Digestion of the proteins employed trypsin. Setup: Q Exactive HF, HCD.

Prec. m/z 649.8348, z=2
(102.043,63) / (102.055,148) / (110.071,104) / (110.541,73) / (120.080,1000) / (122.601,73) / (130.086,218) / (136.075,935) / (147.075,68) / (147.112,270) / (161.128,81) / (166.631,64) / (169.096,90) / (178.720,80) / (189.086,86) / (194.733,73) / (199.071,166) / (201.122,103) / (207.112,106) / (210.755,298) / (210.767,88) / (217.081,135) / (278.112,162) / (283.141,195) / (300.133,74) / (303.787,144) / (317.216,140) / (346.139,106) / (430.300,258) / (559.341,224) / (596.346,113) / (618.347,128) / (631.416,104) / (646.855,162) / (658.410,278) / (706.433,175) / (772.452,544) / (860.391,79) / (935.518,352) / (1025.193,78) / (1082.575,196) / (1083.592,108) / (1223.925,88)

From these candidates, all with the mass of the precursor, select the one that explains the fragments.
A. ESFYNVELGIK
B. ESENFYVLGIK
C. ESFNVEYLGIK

A, ESFYNVELGIK. Matched fragment ions of the b and y series: 9 for A, 5 for B and 6 for C.

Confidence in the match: 0.99
Annotated peaks:
147.112: y(1)
317.216: y(3)
430.300: y(4)
559.341: y(5)
658.410: y(6)
772.452: y(7)
935.518: y(8)
1082.575: y(9)
217.081: b(2)
130.086: y(1)-NH3
199.071: b(2)-H2O
346.139: b(3)-H2O
102.055: a(1)
189.086: a(2)
278.112: internal YN
120.080: imm. F
136.075: imm. Y